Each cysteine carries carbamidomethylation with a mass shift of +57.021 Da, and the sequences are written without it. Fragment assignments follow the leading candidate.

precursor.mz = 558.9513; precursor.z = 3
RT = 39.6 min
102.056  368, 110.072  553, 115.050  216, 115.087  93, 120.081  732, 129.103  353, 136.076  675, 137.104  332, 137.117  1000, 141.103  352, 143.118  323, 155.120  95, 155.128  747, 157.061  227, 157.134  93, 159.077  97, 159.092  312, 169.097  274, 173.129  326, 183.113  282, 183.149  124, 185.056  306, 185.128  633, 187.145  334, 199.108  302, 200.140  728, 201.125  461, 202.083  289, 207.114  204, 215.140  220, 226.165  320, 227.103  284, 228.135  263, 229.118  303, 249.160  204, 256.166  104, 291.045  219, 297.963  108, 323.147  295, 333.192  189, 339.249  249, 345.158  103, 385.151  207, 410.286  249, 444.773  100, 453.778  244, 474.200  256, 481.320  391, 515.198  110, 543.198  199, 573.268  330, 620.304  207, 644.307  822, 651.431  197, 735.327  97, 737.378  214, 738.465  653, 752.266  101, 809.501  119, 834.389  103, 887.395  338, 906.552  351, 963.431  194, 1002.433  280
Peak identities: y1 at 155.13; y2 at 226.17; y3 at 339.25; y4 at 410.29; y5 at 481.32; y7 at 651.43; y8 at 738.47; y9 at 809.50; y10 at 906.55; y10 2+ at 453.78; y15 2+ at 737.38; b2 at 202.08; b5 at 543.20; b7 2+ at 385.15; y1-H2O at 137.12; y10-H2O 2+ at 444.77; b2-NH3 at 185.06; b7-NH3 at 752.27; int LAA at 256.17; E immonium at 102.06; H immonium at 110.07
Candidates, best first:
* SNM[Oxidation]GHPEPASGLAALAK[Label:13C(6)15N(2)] [0.99]
Modifications: oxidation on M3 and a heavy SILAC label on K17
Chemical formula: C64[13C]6H115N19[15N]2O24S
Theoretical neutral mass: 1673.8287 Da
Bond coverage: 11 of 16
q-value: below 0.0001
Source protein: Fatty acid synthase (FASN, P49327)
Residues: 327-343
Neutral mass: 1673.832 Da

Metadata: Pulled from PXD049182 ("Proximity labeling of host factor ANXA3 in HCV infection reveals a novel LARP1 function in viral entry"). The study looks for host proteins near annexin A3 (ANXA3) in hepatitis C virus-infected hepatoma cells, using BioID2 proximity labeling with SILAC quantification. ANXA3-BioID2 or BioID2-only cells, HCV-infected or uninfected, were biotin-labeled. Recorded for this sample: organism: Homo sapiens; hepatitis C virus; strain: Huh7.5; material: cell lysate streptavidin pull-down; extract: biotinylated proteins, streptavidin enrichment, in-gel trypsin digest. Digested with trypsin. Note that the data were acquired on Q Exactive with HCD fragmentation.